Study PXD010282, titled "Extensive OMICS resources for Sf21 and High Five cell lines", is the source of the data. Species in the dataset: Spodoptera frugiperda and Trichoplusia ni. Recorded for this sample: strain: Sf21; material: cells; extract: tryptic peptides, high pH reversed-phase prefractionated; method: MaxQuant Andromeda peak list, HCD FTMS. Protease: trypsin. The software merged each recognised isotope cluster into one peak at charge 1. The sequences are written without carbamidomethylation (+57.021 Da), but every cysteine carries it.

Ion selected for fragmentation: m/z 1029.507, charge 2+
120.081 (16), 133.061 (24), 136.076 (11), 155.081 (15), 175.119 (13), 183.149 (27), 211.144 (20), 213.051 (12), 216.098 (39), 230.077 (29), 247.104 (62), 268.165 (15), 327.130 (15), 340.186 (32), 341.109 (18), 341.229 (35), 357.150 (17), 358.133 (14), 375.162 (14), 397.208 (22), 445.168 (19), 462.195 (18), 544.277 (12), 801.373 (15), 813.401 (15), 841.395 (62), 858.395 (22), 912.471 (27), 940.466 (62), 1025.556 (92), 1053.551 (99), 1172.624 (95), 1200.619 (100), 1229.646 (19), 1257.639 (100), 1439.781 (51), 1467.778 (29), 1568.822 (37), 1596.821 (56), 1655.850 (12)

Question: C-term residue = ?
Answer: Asparagine [N].

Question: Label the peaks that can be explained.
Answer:
133.061 → y1 +N
247.104 → y2 +N
375.162 → y3 +Q
462.195 → y4 +S
801.373 → y7 +PLE
858.395 → y8 +G
341.229 → b3 +AIR
841.395 → b7
940.466 → b8 +V
1053.551 → b9 +I
1200.619 → b10 +F
1257.639 → b11 +G
1467.778 → b13 +PL
1596.821 → b14 +E
230.077 → y2-NH3
357.150 → y3-H2O
358.133 → y3-NH3
445.168 → y4-NH3
813.401 → a7
912.471 → a8
1025.556 → a9
1172.624 → a10
1229.646 → a11
1439.781 → a13
1568.822 → a14
155.081 → internal GP
183.149 → internal PL-CO
211.144 → internal PL
216.098 → internal SQ
268.165 → internal GPL
340.186 → internal PLE
397.208 → internal GPLE
120.081 → imm F

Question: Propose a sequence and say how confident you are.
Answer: AIRPNCEVIFGPLESQNN - 99%

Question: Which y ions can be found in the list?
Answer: y1, y2, y3, y4, y7 and y8.